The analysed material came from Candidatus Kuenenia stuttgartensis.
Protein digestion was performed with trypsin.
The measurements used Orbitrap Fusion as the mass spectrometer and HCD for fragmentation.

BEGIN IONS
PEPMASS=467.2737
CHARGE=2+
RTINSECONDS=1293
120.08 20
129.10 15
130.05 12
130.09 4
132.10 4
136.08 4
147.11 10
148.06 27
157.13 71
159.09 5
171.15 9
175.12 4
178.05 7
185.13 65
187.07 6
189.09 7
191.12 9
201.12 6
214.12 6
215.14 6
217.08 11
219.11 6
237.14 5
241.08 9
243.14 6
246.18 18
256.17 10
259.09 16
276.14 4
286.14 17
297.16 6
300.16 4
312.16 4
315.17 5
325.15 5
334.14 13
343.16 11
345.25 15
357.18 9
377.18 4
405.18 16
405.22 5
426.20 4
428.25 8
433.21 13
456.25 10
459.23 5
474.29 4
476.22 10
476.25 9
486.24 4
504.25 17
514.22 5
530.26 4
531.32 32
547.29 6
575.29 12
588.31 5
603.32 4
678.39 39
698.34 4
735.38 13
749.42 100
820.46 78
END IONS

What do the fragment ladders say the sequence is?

The precursor, m/z 467.2737 with charge state 2+, has neutral mass 932.533 Da.

y ions, from the C-terminus, starting at water plus a proton (19.018):
y1 147.11: +128.09 = K
y2 246.18: +99.07 = V
y3 345.25: +99.07 = V
y4 474.29: +129.04 = E
y5 531.32: +57.03 = G
y6 678.39: +147.07 = F
y7 749.42: +71.03 = A
y8 820.46: +71.04 = A
From the last y ion to the intact peptide (MH+): 113.08 = L/I

The b series is read from the N-terminus and starts from a proton (1.007):
b2 185.13: +184.12 = maybe A + L/I; order not shown
b3 256.17: +71.04 = A

The peptide IAAFGEVVK is the match, with a theoretical mass of 932.533 Da. The ladders do not distinguish L from I.

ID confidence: 99%
Fragment ions:
120.08 immonium F
129.10 y1-H2O
130.09 y1-NH3
147.11 y1
157.13 a2
185.13 b2
187.07 internal-GE
191.12 internal-AF-CO
219.11 internal-AF
246.18 y2
256.17 b3
276.14 internal-AFG
286.14 internal-GEV
334.14 internal-FGE
345.25 y3
405.18 internal-AFGE
433.21 internal-FGEV
474.29 y4
531.32 y5
678.39 y6
749.42 y7
820.46 y8